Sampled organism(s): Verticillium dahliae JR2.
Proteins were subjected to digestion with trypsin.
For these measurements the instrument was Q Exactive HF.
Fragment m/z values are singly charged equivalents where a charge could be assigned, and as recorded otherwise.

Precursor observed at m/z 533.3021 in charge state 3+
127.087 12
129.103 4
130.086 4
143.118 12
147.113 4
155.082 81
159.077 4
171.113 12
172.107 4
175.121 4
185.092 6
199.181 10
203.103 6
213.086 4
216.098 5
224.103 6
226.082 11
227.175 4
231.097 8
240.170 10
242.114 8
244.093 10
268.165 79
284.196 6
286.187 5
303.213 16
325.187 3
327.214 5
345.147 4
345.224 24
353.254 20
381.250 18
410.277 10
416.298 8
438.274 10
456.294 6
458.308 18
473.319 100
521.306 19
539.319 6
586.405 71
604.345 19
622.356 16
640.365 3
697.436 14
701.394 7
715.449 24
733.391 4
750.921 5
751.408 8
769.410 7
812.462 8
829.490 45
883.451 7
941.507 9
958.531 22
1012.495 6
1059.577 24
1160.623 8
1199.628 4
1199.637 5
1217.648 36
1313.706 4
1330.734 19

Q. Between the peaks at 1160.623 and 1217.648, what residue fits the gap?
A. Gap of 57.025 observed, consistent with residue mass 57.021 for glycine (G).

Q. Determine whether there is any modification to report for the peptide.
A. No modifications to list.

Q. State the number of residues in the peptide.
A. The peptide has 15 residues.

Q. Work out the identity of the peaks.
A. y1 +K (147.113), y2 +R (303.213), y3 +I (416.298), y4 +G (473.319), y5 +L (586.405), y6 +E (715.449), y7 +N (829.490), y8 +E (958.531), y9 +T (1059.577), y10 +T (1160.623), y11 +G (1217.648), y12 +L (1330.734), y14²⁺ +GL (750.921), b2 +PG (155.082), b3 +L (268.165), b4 +L (381.250), b5 +G (438.274), b6 +T (539.319), b7 +T (640.365), b8 +E (769.410), b9 +N (883.451), b10 +E (1012.495), y1-H2O (129.103), y1-NH3 (130.086), y2-NH3 (286.187), y4-NH3 (456.294), y6-H2O (697.436), y7-NH3 (812.462), y8-NH3 (941.507), y11-H2O (1199.637), y12-NH3 (1313.706), b6-H2O (521.306), b7-H2O (622.356), a2 (127.087), a3 (240.170), a4 (353.254), a5 (410.277), GL-CO internal (143.118), GT internal (159.077), GL internal (171.113), TT-H2O internal (185.092), LL-CO internal (199.181), TT internal (203.103), TE-H2O internal (213.086), EN-CO internal (216.098), EN-H2O internal (226.082), LL internal (227.175), TE internal (231.097), EN internal (244.093), GLL internal (284.196), GIR internal (327.214)

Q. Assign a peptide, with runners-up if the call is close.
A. PGLLGTTENELGIRK
Probability: 99%